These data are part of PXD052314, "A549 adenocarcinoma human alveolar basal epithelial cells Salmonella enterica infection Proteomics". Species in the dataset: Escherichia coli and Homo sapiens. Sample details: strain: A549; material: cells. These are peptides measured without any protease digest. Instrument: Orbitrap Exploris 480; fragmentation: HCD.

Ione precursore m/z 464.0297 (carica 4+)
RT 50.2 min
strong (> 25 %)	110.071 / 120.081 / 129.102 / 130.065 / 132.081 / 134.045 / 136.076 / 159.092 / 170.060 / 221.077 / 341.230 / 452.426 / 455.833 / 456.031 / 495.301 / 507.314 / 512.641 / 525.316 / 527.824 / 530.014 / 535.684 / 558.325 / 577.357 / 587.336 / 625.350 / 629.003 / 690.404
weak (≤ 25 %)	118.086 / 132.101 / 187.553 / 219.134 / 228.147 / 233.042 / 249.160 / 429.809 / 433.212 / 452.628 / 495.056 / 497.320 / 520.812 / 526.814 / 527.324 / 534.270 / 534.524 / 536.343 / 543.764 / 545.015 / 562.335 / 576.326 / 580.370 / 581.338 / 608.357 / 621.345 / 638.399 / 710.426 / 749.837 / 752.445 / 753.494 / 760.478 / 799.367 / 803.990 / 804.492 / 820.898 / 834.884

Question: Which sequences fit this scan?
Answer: {"ARLPSLNKLRKLELSD": "confident, 99%"}

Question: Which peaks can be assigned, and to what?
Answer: y_1 (134.045); b_5 (525.316); b_3 (341.230); y_2 (221.077); b_13^3 (507.314); b_14^3 (545.015); b_6 (638.399); b_13^2 (760.478); b_2 (228.147); y_10^2 (608.357); b_7 (752.445); b_9^2 (497.320)

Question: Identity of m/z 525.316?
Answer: m/z 525.316 is b_5: the first 5 residues (ARLPS), charge 1+.

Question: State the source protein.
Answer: Acidic leucine-rich nuclear phosphoprotein 32 family member E (ANP32E, Q9BTT0, Homo sapiens), residues 58 to 73.